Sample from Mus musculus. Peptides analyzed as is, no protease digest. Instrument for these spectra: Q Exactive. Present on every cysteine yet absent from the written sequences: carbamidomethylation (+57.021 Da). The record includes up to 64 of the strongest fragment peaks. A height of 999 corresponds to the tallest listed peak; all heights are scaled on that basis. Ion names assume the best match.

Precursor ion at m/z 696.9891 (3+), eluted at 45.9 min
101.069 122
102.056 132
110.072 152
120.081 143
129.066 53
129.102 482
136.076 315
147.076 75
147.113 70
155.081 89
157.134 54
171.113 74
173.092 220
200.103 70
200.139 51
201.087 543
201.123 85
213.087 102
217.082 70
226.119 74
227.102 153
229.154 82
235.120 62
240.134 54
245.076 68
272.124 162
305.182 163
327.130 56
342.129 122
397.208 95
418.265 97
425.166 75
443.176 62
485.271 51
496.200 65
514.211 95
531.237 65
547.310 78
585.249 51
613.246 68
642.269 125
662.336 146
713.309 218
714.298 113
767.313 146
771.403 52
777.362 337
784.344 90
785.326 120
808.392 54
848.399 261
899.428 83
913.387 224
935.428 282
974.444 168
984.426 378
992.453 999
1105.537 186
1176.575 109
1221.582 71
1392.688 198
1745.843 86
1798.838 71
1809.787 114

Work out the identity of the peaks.
147.113 y1, 305.182 y3, 418.265 y4, 547.310 y5, 662.336 y6, 777.362 y7, 848.399 y8, 935.428 y9, 992.453 y10, 1105.537 y11, 1176.575 y12, 201.087 b2, 272.124 b3, 613.246 b6, 714.298 b7, 785.326 b8, 913.387 b9, 984.426 b10, 129.102 y1-H2O, 200.139 y2-H2O, 201.123 y2-NH3, 974.444 y10-H2O, 767.313 b8-H2O, 173.092 a2, 585.249 a6, 171.113 int LG, 200.103 int AQ, 213.087 int PD, 217.082 int DE-CO, 245.076 int DE, 342.129 int PDE, 443.176 int PDET, 514.211 int PDETA, 642.269 int PDETAQ, 102.056 imm(E)

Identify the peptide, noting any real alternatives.
* AEAPDETAQALGSADDELSAK | almost certain